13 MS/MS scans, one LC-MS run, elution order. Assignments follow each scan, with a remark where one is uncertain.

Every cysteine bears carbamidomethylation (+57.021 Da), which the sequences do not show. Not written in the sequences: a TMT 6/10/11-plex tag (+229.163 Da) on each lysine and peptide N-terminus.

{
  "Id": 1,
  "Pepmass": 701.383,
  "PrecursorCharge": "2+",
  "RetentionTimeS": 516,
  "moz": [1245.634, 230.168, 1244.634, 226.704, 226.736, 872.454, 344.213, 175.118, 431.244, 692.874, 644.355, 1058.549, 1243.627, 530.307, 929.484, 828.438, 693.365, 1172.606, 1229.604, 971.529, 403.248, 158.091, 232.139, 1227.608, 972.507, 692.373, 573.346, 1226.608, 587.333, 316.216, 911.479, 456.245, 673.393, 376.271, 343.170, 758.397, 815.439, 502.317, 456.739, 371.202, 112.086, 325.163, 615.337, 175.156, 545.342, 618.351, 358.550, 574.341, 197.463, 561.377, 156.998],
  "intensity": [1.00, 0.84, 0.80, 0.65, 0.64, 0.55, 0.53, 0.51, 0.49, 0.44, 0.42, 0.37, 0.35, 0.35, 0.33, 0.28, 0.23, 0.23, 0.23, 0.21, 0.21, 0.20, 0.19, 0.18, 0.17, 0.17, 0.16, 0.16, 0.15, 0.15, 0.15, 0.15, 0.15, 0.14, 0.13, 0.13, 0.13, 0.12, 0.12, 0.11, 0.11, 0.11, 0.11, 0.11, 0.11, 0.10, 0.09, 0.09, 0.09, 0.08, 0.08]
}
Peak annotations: y1 +R at 175.12, y2 +G at 232.14, y8 at 815.44, y9 +G at 872.45, y10 +V at 971.53, y11 +S at 1058.55, b1 +N at 344.21, b2 +S at 431.24, b3 +V at 530.31, b4 +G at 587.33, b5 +G at 644.36, b7 +PS at 828.44, b8 +T at 929.48, y1-NH3 at 158.09, y3-NH3 at 343.17, y7-NH3^2+ at 371.20, b8-H2O at 911.48, a1 at 316.22, a2 at 403.25, a3 at 502.32, parent-H2O^2+ at 692.37, parent-NH3^2+ at 692.87, imm. R-NH3 at 112.09, intact tag at 230.17, parent-NH3^2+ isotope at 693.37
Candidate: NSVGGPSTLQGR, 99%
Bond coverage: 9 of 11
Observed mass: 1400.751 Da

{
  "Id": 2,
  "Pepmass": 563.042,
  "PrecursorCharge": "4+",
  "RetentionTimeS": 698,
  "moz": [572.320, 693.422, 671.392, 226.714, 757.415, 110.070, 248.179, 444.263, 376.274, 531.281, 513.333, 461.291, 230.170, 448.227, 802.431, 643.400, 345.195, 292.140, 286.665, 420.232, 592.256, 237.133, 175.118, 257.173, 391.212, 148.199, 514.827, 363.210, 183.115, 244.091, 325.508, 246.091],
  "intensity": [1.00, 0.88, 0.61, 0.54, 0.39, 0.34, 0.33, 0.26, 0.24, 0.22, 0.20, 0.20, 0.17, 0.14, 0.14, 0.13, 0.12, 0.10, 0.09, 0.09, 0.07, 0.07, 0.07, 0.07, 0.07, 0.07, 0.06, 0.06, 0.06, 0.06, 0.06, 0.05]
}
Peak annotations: y1 +K at 376.27, y2 +H at 513.33, y2^2+ at 257.17, y4 +PM[Oxidation] at 757.42, b1 +D at 345.20, b2 +V at 444.26, b3 +Q at 572.32, b4 +V at 671.39, b5 +M at 802.43, y4-CH4SO at 693.42, y5-NH3^2+ at 420.23, a4 at 643.40, int HV at 237.13, int NE at 244.09, int MN at 246.09, int PGH at 292.14, int PGHV at 391.21, imm. H at 110.07, intact tag at 230.17
Candidate: DVQVMNEGPGHVPM[Oxidation]HK, 99%
Bond coverage: 8 of 15
Observed mass: 2248.139 Da

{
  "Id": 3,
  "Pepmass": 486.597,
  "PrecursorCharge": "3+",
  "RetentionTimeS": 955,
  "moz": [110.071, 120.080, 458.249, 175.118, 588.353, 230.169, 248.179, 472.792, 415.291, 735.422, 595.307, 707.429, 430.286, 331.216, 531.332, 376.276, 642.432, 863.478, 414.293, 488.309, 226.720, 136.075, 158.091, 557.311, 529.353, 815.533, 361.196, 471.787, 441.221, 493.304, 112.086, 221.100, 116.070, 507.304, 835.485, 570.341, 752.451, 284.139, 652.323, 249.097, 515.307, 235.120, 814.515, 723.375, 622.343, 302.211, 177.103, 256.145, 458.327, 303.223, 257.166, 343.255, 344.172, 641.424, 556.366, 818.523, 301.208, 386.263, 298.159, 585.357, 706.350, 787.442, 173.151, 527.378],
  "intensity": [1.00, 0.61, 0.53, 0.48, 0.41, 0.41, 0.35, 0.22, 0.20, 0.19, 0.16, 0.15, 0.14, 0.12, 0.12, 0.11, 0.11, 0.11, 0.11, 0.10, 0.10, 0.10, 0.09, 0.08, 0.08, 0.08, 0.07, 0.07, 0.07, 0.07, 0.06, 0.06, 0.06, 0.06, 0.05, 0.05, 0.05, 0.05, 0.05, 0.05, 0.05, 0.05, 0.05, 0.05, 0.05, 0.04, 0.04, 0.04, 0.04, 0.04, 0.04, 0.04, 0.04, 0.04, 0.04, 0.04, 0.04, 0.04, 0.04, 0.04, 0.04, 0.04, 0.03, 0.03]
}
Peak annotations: y1 +R at 175.12, y2 +W at 361.20, y3 +P at 458.25, y4 +H at 595.31, y4^2+ at 298.16, b1 +T at 331.22, b2 +V at 430.29, b3 +T at 531.33, b4 +G at 588.35, b5 +F at 735.42, b6 +Q at 863.48, y1-NH3 at 158.09, y2-NH3 at 344.17, y3-NH3 at 441.22, b4-H2O at 570.34, a1 at 303.22, a5 at 707.43, a6 at 835.49, int HP at 235.12, int PW-CO at 256.15, int PW at 284.14, imm. H at 110.07, imm. R-NH3 at 112.09, imm. F at 120.08, intact tag at 230.17
Candidate: TVTGFQHPWR, 99%
Bond coverage: 9 of 9
Taxon: Arabidopsis thaliana
Observed mass: 1456.769 Da

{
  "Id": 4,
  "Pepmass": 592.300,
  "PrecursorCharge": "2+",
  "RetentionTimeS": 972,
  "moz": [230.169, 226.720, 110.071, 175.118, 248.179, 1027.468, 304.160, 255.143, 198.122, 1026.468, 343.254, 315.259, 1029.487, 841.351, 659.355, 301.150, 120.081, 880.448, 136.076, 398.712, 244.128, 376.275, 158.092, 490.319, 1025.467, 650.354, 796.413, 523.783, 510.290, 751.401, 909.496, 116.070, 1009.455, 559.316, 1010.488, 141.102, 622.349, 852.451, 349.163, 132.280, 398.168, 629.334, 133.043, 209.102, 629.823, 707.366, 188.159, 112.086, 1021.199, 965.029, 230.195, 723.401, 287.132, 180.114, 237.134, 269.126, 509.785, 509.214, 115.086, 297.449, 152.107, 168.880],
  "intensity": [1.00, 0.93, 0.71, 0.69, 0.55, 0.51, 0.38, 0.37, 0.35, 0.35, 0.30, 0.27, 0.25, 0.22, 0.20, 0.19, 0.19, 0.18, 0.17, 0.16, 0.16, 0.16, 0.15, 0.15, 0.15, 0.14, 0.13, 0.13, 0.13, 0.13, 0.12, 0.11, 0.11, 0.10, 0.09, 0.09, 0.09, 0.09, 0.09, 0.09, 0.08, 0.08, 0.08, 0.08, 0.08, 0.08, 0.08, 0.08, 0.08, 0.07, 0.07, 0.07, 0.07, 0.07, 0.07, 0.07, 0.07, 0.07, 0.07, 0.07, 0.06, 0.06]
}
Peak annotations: y1 +R at 175.12, y2 +E at 304.16, y6 at 841.35, b1 +I at 343.25, b2 +F at 490.32, b3 +C at 650.35, b4 +T at 751.40, b5 +E at 880.45, y1-NH3 at 158.09, y2-NH3 at 287.13, a1 at 315.26, a3 at 622.35, a4 at 723.40, a5 at 852.45, imm. R-NH3 at 112.09, imm. F at 120.08, imm. C(cam) at 133.04, intact tag at 230.17
Candidate: IFCTEER, 99%
Bond coverage: 6 of 6
Observed mass: 1182.585 Da

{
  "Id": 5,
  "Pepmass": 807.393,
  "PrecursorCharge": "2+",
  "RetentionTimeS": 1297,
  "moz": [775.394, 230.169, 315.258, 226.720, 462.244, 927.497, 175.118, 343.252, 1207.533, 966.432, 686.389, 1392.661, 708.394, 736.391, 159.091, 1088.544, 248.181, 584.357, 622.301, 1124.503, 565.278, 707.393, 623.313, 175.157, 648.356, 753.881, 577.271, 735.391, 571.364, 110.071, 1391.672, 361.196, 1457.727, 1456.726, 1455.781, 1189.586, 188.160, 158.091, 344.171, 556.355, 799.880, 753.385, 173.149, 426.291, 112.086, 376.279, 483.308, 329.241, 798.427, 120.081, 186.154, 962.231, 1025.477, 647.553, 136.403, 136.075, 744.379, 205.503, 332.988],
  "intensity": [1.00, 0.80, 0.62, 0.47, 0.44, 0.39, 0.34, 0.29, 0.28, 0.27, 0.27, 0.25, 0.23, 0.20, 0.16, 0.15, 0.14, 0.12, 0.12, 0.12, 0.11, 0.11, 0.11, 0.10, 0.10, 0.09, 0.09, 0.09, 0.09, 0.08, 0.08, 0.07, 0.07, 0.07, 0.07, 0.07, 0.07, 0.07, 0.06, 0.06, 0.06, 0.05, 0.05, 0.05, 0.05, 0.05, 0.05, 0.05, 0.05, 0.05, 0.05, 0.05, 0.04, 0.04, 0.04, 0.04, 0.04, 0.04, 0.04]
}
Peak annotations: y1 +R at 175.12, y2 +W at 361.20, y3 +T at 462.24, y4 +D at 577.27, y7 +PYE at 966.43, y9 +GT at 1124.50, b1 +I at 343.25, b4 +M[Oxidation]GT at 648.36, y1-NH3 at 158.09, y2-NH3 at 344.17, y10-CH4SO at 1207.53, b2-CH4SO at 426.29, b3-CH4SO at 483.31, b4-CH4SO at 584.36, b8-CH4SO at 1088.54, b9-CH4SO at 1189.59, a1 at 315.26, parent-CH4SO^2+ at 775.39, imm. R-NH3 at 112.09, imm. Y at 136.08, imm. W at 159.09, intact tag at 230.17
Candidate: IM[Oxidation]GTPYEDTWR, 99%
Bond coverage: 7 of 10
Observed mass: 1612.771 Da

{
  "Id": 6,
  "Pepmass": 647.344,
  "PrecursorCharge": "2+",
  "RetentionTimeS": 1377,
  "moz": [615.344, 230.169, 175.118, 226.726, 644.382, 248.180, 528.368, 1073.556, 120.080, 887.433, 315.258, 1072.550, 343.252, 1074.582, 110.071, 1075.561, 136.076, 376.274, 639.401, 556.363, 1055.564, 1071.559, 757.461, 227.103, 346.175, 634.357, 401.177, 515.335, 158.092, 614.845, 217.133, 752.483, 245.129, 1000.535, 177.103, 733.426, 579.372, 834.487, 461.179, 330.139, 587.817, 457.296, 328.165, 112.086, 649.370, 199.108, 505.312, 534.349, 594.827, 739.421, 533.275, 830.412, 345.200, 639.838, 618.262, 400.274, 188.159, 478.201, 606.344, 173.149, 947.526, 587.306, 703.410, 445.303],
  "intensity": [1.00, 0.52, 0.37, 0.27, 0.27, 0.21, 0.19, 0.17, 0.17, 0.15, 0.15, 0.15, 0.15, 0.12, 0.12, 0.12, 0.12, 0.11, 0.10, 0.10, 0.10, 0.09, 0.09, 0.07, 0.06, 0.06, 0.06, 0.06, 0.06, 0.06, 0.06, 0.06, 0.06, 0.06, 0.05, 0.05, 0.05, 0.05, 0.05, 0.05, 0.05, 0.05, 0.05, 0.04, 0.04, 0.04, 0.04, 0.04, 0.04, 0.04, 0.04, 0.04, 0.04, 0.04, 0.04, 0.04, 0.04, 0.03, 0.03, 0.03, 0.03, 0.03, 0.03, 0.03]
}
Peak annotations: y1 +R at 175.12, y4 +MGD at 478.20, b1 +I at 343.25, b2 +G at 400.27, b3 +G at 457.30, b4 +V at 556.36, b7 +M[Oxidation]IM at 947.53, y1-NH3 at 158.09, y3-NH3 at 330.14, y4-NH3 at 461.18, y8-CH4SO at 830.41, y9-CH4SO at 887.43, b5-CH4SO at 639.40, b6-CH4SO at 752.48, b9-CH4SO at 1055.56, a1 at 315.26, a4 at 528.37, parent-CH4SO^2+ at 615.34, imm. R-NH3 at 112.09, intact tag at 230.17
Candidate: IGGVM[Oxidation]IMGDR, 98%
Bond coverage: 7 of 9
Observed mass: 1292.673 Da

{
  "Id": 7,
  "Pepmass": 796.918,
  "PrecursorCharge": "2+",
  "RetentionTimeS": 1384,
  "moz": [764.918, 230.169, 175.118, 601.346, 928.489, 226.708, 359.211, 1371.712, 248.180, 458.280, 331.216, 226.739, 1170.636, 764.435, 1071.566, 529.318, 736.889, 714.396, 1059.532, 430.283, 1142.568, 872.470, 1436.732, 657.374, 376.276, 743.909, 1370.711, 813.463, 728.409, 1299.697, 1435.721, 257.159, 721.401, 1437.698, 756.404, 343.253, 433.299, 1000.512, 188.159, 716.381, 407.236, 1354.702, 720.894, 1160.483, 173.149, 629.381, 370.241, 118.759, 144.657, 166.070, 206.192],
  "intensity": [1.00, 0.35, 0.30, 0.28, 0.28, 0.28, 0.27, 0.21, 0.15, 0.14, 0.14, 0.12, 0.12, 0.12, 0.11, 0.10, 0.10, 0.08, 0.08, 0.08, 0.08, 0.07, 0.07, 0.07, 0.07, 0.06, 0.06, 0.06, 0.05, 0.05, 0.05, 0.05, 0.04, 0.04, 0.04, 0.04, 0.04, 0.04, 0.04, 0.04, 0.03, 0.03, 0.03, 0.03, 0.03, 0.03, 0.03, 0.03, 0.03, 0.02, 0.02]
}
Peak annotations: y1 +R at 175.12, b1 +E at 359.21, b2 +V at 458.28, b3 +A at 529.32, b4 +Q at 657.37, b5 +G at 714.40, b6 +V at 813.46, b7 +D at 928.49, b8 +M at 1059.53, y2-NH3 at 257.16, y3-NH3 at 370.24, y5-CH4SO at 601.35, y6-CH4SO at 716.38, y8-CH4SO at 872.47, y9-CH4SO at 1000.51, y10-CH4SO at 1071.57, y11-CH4SO at 1170.64, b9-CH4SO at 1142.57, b11-CH4SO at 1354.70, a1 at 331.22, a2 at 430.28, a4 at 629.38, parent-CH4SO^2+ at 764.92, intact tag at 230.17
Candidate: EVAQGVDMM[Oxidation]IVR, 80%; or EVAQGVDM[Oxidation]MIVR, 20%
The site of the modification is ambiguous.
Observed mass: 1591.821 Da

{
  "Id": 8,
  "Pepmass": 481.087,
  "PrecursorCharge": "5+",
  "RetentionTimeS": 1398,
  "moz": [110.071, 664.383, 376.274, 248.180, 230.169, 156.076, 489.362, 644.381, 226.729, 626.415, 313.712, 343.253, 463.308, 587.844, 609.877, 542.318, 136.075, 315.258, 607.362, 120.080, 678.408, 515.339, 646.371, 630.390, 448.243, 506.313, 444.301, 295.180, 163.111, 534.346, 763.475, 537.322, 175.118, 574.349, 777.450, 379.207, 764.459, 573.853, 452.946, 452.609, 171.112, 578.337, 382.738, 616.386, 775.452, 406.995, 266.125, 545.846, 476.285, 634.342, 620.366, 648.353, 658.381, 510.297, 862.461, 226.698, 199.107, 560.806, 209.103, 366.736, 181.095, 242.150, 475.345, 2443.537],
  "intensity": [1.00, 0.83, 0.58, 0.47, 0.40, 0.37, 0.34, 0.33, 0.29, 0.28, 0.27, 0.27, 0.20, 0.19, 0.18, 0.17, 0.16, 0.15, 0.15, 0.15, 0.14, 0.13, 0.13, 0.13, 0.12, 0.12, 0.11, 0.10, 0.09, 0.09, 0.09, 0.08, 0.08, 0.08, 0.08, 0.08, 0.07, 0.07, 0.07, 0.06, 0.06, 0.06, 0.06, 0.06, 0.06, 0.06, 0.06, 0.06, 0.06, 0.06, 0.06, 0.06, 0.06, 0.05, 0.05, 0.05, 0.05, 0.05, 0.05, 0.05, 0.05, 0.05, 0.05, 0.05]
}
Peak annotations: y1 +K at 376.27, y2 +L at 489.36, y3 +H at 626.42, y3^2+ at 313.71, y4 +H at 763.48, y7^2+ +LLT at 545.85, y9^2+ +GA at 609.88, y10^2+ +H at 678.41, y10^3+ at 452.61, y11^3+ +A at 476.29, y13^3+ +PT at 542.32, b1 +I at 343.25, b2 +Y at 506.31, b3 +T at 607.36, b4 +G at 664.38, b4-H2O at 646.37, a1 at 315.26, int GI at 171.11, int PT-H2O at 181.10, int PT at 199.11, int AH at 209.10, int GAL at 242.15, int AHG at 266.13, int HGAL at 379.21, imm. H at 110.07, imm. Y at 136.08, intact tag at 230.17, y10^3+ isotope at 452.95
Candidate: IYTGIPTAHGALLTHHLK, 99%
Bond coverage: 13 of 17
Observed mass: 2400.399 Da

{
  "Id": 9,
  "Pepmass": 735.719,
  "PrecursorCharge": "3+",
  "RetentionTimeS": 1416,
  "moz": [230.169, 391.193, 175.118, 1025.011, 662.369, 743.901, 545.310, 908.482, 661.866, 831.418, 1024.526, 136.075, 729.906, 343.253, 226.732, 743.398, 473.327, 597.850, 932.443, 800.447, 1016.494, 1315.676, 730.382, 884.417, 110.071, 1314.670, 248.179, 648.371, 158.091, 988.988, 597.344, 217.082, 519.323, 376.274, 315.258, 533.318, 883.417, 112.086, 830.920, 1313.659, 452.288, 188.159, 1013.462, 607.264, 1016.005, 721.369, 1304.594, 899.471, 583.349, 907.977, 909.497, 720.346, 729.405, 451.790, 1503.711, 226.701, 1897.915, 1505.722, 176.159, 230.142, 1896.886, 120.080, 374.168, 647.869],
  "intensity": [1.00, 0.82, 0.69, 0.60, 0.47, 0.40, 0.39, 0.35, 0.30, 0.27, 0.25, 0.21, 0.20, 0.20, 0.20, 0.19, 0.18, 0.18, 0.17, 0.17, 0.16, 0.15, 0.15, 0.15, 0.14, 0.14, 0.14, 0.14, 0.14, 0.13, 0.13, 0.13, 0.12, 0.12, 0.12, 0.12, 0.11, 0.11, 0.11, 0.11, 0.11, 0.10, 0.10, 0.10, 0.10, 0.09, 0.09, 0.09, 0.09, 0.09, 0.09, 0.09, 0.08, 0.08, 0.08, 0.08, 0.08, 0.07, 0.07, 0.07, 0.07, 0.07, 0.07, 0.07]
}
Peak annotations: y1 +R at 175.12, y3 +SE at 391.19, y5 +TD at 607.26, y6 +I at 720.35, y7 +Y at 883.42, y11^2+ at 830.92, b1 +L at 343.25, b3 +SD at 545.31, b4^2+ +K at 451.79, b5^2+ +Y at 533.32, b6^2+ +Q at 597.34, b7^2+ +E at 661.87, b8^2+ +Y at 743.40, b11^2+ +ITD at 907.98, b13^2+ +SE at 1016.01, y1-NH3 at 158.09, y3-NH3 at 374.17, b11-NH3^2+ at 899.47, a1 at 315.26, imm. R-NH3 at 112.09, imm. Y at 136.08, intact tag at 230.17, b6^2+ isotope at 597.85, b7^2+ isotope at 662.37, b13^2+ isotope at 1016.49
Candidate: LSDKYQEYITDSER, 99%
Bond coverage: 10 of 13
Observed mass: 2204.135 Da

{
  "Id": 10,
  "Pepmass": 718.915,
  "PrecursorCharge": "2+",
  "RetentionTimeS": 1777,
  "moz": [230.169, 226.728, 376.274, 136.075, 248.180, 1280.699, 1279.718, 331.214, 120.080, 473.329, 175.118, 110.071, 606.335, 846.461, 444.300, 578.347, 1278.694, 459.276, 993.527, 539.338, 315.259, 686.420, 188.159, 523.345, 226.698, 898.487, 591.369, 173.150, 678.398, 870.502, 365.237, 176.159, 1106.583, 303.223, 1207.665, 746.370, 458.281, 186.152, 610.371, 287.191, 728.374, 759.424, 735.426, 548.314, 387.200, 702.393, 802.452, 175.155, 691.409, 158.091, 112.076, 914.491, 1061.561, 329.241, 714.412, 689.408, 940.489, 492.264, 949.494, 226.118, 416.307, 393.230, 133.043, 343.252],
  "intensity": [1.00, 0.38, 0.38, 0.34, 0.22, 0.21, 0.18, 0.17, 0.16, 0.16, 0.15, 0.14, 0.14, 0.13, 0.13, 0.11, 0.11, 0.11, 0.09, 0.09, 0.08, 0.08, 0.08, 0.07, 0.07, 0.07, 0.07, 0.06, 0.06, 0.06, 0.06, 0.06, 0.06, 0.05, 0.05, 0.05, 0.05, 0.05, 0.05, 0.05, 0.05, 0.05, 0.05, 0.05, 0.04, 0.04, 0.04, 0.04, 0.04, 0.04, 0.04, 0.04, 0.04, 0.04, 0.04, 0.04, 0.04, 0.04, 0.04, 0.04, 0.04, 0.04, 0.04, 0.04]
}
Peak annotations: y1 +K at 376.27, y2 +Y at 539.34, y3 +Y at 702.39, y4 +G at 759.42, y5 +S at 846.46, y6 +F at 993.53, y7 +L at 1106.58, b1 +T at 331.21, b2 +L at 444.30, b3 +F at 591.37, b4 +S at 678.40, b5 +G at 735.43, b6 +Y at 898.49, b7 +Y at 1061.56, a1 at 303.22, a2 at 416.31, a6 at 870.50, imm. F at 120.08, imm. Y at 136.08, intact tag at 230.17
Candidate: TLFSGYYK, 90%
Bond coverage: 7 of 7
Observed mass: 1435.815 Da

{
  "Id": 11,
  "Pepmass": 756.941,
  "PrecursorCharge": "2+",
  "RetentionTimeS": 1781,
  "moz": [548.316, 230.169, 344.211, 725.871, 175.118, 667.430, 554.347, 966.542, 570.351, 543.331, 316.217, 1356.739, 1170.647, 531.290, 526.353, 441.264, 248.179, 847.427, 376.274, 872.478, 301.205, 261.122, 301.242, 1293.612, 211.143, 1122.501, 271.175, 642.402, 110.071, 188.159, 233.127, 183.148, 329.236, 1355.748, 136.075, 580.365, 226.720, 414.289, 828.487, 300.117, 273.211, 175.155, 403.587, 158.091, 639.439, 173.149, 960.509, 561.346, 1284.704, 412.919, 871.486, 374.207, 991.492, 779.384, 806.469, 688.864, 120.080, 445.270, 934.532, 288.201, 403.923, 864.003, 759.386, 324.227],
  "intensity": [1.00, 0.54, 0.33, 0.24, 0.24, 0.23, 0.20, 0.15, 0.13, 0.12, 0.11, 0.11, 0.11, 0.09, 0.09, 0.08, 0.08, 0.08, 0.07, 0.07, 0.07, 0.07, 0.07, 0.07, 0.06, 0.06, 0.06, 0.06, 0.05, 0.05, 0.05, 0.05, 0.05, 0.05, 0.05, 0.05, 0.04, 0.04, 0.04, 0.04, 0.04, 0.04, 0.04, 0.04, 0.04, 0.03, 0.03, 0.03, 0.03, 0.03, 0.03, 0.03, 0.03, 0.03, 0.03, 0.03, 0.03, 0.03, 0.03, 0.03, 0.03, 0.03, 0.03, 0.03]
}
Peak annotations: y1 +K at 376.27, y3 +GF at 580.37, y5 +YQ at 871.49, b1 +A at 301.21, b2 +L at 414.29, b3 +E at 543.33, b4 +V at 642.40, a1 at 273.21, imm. F at 120.08, imm. Y at 136.08, intact tag at 230.17
Candidate: ALEVYQGFK, 90%
Bond coverage: 6 of 8
Observed mass: 1511.867 Da

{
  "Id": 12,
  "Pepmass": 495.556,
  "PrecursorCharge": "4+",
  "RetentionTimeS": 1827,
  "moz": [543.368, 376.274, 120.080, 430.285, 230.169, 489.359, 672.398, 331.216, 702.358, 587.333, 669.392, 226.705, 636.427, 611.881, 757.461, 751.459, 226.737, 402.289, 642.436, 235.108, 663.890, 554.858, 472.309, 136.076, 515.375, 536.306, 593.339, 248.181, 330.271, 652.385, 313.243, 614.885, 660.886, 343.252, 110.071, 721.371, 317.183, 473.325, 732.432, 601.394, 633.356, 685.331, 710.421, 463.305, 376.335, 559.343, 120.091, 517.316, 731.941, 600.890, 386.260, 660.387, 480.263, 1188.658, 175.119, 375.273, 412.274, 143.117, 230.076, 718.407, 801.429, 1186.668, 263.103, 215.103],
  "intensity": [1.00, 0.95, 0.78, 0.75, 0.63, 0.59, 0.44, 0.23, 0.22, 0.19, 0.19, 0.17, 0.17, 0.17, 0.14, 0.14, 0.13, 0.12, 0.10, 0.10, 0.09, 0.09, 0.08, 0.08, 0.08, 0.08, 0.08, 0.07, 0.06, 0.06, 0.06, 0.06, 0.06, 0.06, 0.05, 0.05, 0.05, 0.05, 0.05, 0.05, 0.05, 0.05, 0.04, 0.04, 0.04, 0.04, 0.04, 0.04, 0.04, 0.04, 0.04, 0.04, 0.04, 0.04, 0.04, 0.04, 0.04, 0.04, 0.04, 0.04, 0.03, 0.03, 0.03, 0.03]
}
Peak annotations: y1 +K at 376.27, y2 +L at 489.36, y3 +F at 636.43, y4 +D at 751.46, y5^2+ +K at 554.86, y6^2+ +N at 611.88, y7^2+ +D at 669.39, y9^3+ +LV at 517.32, b1 +T at 331.22, b2 +V at 430.29, b3 +L at 543.37, b4 +V at 642.44, b5 +D at 757.46, b7^2+ +NK at 614.89, b8^2+ +D at 672.40, y7-H2O^2+ at 660.39, y7-NH3^2+ at 660.89, y8-NH3^2+ at 710.42, b2-H2O at 412.27, b8-NH3^2+ at 663.89, a2 at 402.29, a3 at 515.38, int VD at 215.10, int DN at 230.08, int DF-CO at 235.11, int DF at 263.10, int NK at 472.31, int DNK at 587.33, int DNKD at 702.36, imm. F at 120.08, intact tag at 230.17
Candidate: TVLVDNKDFLK, 99%
Bond coverage: 10 of 10
Observed mass: 1978.195 Da

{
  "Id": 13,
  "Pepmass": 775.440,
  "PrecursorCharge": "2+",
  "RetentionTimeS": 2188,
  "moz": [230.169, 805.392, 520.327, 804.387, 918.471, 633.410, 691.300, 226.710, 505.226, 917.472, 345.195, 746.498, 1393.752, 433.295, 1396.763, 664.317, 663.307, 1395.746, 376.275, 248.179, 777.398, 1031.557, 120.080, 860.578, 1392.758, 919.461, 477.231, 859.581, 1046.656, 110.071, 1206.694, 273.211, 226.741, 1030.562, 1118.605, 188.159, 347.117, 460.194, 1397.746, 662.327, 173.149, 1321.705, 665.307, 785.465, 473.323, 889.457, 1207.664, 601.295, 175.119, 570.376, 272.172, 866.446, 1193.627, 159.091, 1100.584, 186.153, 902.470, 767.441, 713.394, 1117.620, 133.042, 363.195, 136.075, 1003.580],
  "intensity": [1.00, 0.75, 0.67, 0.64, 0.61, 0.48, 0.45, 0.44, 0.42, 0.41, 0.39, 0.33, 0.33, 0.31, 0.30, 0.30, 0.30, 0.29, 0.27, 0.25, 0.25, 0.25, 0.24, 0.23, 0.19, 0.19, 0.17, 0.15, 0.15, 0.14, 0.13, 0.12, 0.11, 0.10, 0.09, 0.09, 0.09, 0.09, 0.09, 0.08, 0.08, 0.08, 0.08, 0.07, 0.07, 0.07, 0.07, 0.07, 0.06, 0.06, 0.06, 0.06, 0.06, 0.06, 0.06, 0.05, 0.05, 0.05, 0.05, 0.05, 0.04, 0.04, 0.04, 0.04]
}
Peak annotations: y1 +K at 376.28, y2 +G at 433.30, y3 +S at 520.33, y4 +I at 633.41, y5 +I at 746.50, y6 +L at 859.58, b1 +D at 345.20, b2 +C at 505.23, b3 +W at 691.30, b4 +L at 804.39, b5 +I at 917.47, b6 +I at 1030.56, a2 at 477.23, a3 at 663.31, int CWL at 460.19, imm. C(cam) at 133.04, imm. W at 159.09, intact tag at 230.17
Candidate: DCWLIISGK, 99%
Bond coverage: 8 of 8
Taxon: Arabidopsis thaliana
Observed mass: 1548.865 Da

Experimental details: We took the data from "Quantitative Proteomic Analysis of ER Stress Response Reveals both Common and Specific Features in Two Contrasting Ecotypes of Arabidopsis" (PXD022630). The sample comes from Arabidopsis thaliana. The proteins underwent trypsin digestion. Fragmentation: HCD; instrument: Q Exactive.